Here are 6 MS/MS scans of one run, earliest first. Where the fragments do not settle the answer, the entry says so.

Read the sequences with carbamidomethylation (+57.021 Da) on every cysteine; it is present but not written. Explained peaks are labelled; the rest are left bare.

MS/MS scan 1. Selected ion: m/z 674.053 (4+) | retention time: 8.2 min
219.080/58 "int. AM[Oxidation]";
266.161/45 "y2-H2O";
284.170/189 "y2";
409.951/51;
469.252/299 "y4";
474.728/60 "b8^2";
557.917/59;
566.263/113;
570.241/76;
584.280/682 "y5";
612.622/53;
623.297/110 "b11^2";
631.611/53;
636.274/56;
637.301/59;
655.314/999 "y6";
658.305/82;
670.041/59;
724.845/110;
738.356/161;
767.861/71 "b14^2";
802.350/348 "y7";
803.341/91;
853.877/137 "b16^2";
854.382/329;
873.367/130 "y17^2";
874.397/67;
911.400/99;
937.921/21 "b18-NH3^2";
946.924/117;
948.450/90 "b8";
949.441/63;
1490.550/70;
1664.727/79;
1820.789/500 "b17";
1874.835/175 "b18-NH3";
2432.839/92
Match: KNETFGRDPAETTSGDNAM[Oxidation]AN[Deamidated]GQHK (0.90)
Calculated monoisotopic mass: 2692.1783 Da
Matched intensity: 67%
Bonds covered: 10 of 24
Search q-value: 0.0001

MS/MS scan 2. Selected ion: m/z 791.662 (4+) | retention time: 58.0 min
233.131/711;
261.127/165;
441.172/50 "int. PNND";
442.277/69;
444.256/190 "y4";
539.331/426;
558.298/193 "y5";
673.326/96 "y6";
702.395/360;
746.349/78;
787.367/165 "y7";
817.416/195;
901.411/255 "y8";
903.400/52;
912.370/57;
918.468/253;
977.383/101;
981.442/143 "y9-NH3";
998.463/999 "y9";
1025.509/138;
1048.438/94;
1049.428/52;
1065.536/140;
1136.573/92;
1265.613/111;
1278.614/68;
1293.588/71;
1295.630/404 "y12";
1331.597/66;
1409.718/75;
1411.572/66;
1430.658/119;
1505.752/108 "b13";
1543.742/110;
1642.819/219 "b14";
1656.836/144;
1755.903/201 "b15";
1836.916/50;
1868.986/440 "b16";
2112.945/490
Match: VLVDENEPPRELNHILPTVPNNDNPATR (0.90)
Calculated monoisotopic mass: 3162.6058 Da
Matched intensity: 44%
Bonds covered: 10 of 27
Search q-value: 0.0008
Cleavage: one end was not made by the enzyme

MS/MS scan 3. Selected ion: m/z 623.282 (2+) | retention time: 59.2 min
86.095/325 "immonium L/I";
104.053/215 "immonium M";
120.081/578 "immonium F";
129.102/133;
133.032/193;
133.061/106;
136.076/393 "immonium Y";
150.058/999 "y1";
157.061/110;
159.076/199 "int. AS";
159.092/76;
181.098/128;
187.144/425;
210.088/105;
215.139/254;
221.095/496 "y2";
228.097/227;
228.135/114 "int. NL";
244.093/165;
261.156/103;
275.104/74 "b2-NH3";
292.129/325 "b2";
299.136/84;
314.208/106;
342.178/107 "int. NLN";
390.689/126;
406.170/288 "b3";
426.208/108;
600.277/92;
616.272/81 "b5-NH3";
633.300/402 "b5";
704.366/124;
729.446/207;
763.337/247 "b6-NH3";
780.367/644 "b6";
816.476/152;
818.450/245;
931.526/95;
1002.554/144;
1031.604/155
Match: YQNLNFASSAM (0.99)
Calculated monoisotopic mass: 1244.5496 Da
Matched intensity: 60%
Bonds covered: 6 of 10
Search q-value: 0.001
Cleavage: one end was not made by the enzyme

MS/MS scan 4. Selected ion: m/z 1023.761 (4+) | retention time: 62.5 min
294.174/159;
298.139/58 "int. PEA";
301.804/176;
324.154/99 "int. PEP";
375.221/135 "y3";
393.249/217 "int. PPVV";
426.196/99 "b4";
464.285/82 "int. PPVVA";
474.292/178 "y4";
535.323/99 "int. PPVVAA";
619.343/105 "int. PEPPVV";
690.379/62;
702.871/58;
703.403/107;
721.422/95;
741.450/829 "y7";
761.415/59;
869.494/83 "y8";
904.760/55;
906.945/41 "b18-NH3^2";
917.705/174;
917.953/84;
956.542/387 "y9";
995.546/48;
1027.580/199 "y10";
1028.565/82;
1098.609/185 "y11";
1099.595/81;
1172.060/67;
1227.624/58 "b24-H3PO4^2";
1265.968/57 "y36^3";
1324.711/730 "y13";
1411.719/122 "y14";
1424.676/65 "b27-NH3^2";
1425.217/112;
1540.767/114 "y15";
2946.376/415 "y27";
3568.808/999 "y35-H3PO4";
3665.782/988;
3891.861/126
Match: AQPEPPVVAASVPSEVRDS[Phospho]LQKADESPEAASQPAVVVEK (0.30); AQPEPPVVAASVPS[Phospho]EVRDSLQKADESPEAASQPAVVVEK (0.25); AQPEPPVVAAS[Phospho]VPSEVRDSLQKADESPEAASQPAVVVEK (0.25)
Localization is not certain.

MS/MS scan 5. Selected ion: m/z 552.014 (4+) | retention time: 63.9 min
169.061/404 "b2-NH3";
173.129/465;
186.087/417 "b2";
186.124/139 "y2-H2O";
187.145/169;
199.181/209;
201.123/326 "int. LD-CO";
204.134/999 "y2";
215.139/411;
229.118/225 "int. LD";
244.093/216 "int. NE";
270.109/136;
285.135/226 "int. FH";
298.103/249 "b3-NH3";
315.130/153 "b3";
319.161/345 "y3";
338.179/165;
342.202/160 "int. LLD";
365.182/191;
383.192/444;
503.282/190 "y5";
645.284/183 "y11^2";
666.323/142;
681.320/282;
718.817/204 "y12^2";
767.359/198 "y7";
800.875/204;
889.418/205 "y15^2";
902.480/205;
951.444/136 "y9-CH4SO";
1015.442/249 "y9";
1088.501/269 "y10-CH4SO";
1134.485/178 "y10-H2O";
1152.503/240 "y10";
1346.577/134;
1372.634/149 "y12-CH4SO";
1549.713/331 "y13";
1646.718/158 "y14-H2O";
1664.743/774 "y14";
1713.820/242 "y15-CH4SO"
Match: ANELLDIFHHTM[Oxidation]TM[Dioxidation]ALDGK (0.90)
Calculated monoisotopic mass: 2204.0242 Da
Matched intensity: 71%
Bonds covered: 13 of 18
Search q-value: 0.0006

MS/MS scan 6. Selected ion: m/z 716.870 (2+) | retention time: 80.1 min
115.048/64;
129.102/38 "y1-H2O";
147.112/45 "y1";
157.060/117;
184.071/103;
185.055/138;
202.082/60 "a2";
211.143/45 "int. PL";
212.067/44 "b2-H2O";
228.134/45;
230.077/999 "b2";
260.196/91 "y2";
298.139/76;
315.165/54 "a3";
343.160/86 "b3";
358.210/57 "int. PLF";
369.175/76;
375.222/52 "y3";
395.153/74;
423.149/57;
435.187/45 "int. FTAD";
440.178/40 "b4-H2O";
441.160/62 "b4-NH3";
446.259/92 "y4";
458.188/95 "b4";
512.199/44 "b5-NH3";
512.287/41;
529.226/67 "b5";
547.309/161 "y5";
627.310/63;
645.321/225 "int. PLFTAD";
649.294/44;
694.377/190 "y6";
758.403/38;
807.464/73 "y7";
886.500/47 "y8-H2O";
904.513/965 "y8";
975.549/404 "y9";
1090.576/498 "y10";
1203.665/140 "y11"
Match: NN[Deamidated]LDAPLFTADLK (0.85); N[Deamidated]NLDAPLFTADLK (0.15)
Localization is not certain.
Calculated monoisotopic mass: 1431.7246 Da
Matched intensity: 83%
Bonds covered: 11 of 12

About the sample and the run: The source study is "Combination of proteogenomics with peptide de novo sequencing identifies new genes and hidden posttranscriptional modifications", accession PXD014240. The sample was prepared from Sordaria macrospora. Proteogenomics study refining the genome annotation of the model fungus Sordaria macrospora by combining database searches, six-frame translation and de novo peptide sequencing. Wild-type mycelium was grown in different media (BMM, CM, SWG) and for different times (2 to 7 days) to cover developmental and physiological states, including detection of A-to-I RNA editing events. Enzyme: trypsin.